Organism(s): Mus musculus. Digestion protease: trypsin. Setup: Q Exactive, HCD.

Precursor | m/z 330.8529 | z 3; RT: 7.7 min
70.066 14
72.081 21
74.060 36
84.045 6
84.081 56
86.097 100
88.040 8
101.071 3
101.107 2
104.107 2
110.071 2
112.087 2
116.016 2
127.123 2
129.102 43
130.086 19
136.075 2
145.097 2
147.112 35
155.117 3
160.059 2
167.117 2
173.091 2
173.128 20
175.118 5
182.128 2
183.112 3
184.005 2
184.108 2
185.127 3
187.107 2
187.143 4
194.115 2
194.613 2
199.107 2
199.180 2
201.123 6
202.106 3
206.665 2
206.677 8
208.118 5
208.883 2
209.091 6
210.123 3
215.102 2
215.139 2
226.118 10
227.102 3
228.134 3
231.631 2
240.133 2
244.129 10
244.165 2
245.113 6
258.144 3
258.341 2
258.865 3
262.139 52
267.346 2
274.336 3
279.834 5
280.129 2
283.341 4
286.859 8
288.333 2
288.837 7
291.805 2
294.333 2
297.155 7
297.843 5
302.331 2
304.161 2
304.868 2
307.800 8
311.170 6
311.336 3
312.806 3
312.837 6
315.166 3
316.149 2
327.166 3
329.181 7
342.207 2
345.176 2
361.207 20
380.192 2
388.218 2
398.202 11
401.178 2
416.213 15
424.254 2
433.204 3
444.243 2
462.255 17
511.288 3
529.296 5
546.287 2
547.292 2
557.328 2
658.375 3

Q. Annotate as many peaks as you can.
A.
m/z 72.081: imm. V
m/z 74.060: y1²⁺
m/z 84.081: imm. K-NH3
m/z 86.097: imm. L/I
m/z 88.040: a1
m/z 101.107: imm. K
m/z 129.102: y1-H2O
m/z 130.086: y1-NH3
m/z 145.097: int(AT-CO)
m/z 147.112: y1
m/z 173.091: int(AT)
m/z 173.128: int(TV-CO)
m/z 183.112: int(TV-H2O)
m/z 187.107: int(VD-CO)
m/z 187.143: int(TL-CO)
m/z 201.123: int(TV)
m/z 215.102: int(VD)
m/z 215.139: int(TL)
m/z 226.118: b2-H2O
m/z 227.102: b2-NH3
m/z 231.631: y4²⁺
m/z 244.129: b2
m/z 245.113: y2-NH3
m/z 262.139: y2
m/z 297.155: b3-H2O
m/z 315.166: b3
m/z 316.149: int(TVD)
m/z 361.207: y3
m/z 388.218: a4
m/z 398.202: b4-H2O
m/z 416.213: b4
m/z 444.243: y4-H2O
m/z 462.255: y4
m/z 511.288: b5-H2O
m/z 529.296: b5
m/z 557.328: y5-H2O
m/z 658.375: y6-H2O

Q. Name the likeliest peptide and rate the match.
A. DKATLTVDK, 90%

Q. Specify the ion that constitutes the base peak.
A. The ion observed at m/z 86.097 is imm. L/I. It represents the immonium ion of leucine or isoleucine.